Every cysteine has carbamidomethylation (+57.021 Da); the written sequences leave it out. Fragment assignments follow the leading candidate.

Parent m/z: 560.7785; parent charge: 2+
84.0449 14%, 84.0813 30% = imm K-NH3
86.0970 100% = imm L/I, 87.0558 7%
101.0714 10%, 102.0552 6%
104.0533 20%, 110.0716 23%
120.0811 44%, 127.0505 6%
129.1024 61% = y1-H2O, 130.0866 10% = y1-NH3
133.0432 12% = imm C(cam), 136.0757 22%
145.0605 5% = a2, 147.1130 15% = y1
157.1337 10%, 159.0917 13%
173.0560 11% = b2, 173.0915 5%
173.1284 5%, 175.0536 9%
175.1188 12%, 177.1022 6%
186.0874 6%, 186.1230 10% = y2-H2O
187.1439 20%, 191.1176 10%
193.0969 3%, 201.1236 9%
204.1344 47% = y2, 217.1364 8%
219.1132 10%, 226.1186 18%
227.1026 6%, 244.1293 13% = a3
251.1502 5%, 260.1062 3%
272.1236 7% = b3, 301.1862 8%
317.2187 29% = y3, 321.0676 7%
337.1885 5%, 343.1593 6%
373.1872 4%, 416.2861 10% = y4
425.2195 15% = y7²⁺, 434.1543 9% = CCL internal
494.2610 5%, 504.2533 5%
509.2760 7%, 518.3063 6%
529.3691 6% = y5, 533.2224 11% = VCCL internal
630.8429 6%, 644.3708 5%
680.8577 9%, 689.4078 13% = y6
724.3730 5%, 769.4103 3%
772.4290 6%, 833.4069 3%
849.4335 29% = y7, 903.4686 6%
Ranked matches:
  N(deam)GVCCLVIGK [0.98]
Molecular formula: C46H81N13O15S2
Theoretical neutral mass: 1119.5417 Da
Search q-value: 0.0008
Protein match: Phosphoribosylformylglycinamidine synthase (NEMVEDRAFT_v1g79992, A7RFF5)
Residues: 996-1005
Species: Nematostella vectensis
Measured neutral mass: 1119.542 Da

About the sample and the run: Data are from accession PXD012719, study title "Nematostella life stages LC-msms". Sample source (organism): Nematostella vectensis. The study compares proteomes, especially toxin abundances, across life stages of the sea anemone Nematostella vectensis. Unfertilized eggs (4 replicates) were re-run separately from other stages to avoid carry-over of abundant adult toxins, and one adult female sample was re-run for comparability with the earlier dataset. Peptides were generated by digestion with trypsin. These are HCD spectra acquired on Q Exactive.